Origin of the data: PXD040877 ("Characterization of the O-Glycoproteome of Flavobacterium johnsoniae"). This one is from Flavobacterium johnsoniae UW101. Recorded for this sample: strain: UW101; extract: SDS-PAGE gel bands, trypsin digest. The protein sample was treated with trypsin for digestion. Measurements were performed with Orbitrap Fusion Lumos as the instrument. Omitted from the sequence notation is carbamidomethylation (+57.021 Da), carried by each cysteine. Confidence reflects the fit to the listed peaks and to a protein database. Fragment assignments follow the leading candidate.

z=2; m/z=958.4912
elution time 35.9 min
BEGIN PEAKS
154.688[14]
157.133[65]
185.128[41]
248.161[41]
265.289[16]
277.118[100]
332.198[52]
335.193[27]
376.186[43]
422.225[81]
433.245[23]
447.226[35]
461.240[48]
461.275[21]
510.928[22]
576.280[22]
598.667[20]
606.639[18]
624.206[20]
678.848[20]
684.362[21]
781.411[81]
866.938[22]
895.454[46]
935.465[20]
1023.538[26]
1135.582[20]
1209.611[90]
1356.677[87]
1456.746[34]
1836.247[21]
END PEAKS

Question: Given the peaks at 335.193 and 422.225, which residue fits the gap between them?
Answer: A residue mass of 87.032, that of serine (S), matches the observed gap of 87.032.

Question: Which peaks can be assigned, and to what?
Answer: y_2 248.161; y_3 335.193; y_4 422.225; y_6 684.362; y_7 781.411; y_8 895.454; y_11 1209.611; y_12 1356.677; y_12++ 678.848; b_2 185.128; b_3 332.198; b_4 461.240; b_10 1135.582; a_2 157.133; a_4 433.245; int. FE 277.118; int. FEV 376.186; int. PYVS 447.226

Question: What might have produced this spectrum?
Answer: AIFEVFGEKNPYVSSTK
Assignment confidence: 99%
Not ruled out: none in contention

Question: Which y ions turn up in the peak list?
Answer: y2, y3, y4, y6, y7, y8, y11 and y12.

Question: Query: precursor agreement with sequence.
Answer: The theoretical value, m/z 958.4936, yields a relative error of -2.5 ppm.

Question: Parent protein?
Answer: 3-oxoacyl-[acyl-carrier-protein] synthase 1 (Fjoh_1106, A5FKY0), residues 314 to 330.